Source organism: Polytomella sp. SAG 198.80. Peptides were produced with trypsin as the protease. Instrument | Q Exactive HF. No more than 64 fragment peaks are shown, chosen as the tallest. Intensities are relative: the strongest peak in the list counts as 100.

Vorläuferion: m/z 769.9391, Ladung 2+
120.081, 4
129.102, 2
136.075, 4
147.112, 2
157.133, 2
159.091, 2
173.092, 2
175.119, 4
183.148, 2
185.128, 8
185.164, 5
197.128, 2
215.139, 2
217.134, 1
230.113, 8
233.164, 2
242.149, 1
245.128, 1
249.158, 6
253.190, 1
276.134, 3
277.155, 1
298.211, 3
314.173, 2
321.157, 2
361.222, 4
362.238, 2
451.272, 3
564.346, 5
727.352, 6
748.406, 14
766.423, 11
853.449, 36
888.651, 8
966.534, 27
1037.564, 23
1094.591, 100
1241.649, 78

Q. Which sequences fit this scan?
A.
#1 IALFGALSW(ox)ILYR (0.90)

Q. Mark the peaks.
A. 120.081 [imm. F]; 136.075 [imm. Y]; 157.133 [a(2)]; 159.091 [imm. W]; 175.119 [y(1)]; 185.128 [b(2)]; 242.149 [int. GAL]; 249.158 [int. LY-CO]; 276.134 [int. FGA]; 277.155 [int. LY]; 298.211 [b(3)]; 321.157 [y(2)-NH3]; 451.272 [y(3)]; 564.346 [y(4)]; 766.423 [y(5)]; 853.449 [y(6)]; 966.534 [y(7)]; 1037.564 [y(8)]; 1094.591 [y(9)]; 1241.649 [y(10)]

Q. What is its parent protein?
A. Mitochondrial ATP synthase subunit ASA6 (PPAR00522_LOCUS7081, E6PBK8, Polytomella parva), residues 77 to 89.